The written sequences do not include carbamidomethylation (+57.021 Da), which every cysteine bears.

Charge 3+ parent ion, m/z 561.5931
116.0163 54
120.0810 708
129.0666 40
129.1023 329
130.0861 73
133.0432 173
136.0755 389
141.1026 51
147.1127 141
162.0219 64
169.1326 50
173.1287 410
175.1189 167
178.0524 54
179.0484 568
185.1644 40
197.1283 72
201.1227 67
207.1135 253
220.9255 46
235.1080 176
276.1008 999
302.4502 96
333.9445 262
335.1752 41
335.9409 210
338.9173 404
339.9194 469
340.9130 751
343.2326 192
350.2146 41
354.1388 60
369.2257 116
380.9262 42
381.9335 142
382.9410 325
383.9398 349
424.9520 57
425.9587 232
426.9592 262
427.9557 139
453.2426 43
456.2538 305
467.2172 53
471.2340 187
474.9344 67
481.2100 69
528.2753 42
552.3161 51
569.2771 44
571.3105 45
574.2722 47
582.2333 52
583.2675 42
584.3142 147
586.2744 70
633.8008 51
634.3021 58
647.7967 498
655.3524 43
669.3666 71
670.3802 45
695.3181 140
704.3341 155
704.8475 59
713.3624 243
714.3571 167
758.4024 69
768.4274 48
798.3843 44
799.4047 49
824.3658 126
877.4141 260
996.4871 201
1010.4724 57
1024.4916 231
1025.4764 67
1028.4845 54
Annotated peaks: y1 179.0484; y2 276.1008; b2 235.1080; b4 471.2340; b5 584.3142; b6 713.3624; b9 1028.4845; b10(2+) 583.2675; b11(2+) 647.7967; b12(2+) 704.3341; b9-H2O 1010.4724; b10-H2O(2+) 574.2722; a2 207.1135; internal SHE 354.1388; internal PMSHE 582.2333; internal PMSHEL 695.3181; immonium F 120.0810; immonium C(cam) 133.0432
Suggested sequence: SFVHLEPMSHELPC
Chance of being right: 0.99
Next best: none
Modified residues: only the fixed ones | Molecular formula: C74H111N19O22S2 | Error: -1.1 ppm | Explained intensity: 35% | From protein: Alpha-2-macroglobulin (A2M, P01023) | Location: 457-470 | Cleavage: one end was not made by the enzyme | Residues whose order the peaks leave open: S1-F2, V3-H4, P7-S9

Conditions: The sample was prepared from Homo sapiens. Sample details: material: depleted plasma; time: baseline; treatment: none (pre-treatment); clinical group: axial spondyloarthritis, non-responder. Proteolysis was carried out with trypsin. Spectra from Q Exactive HF.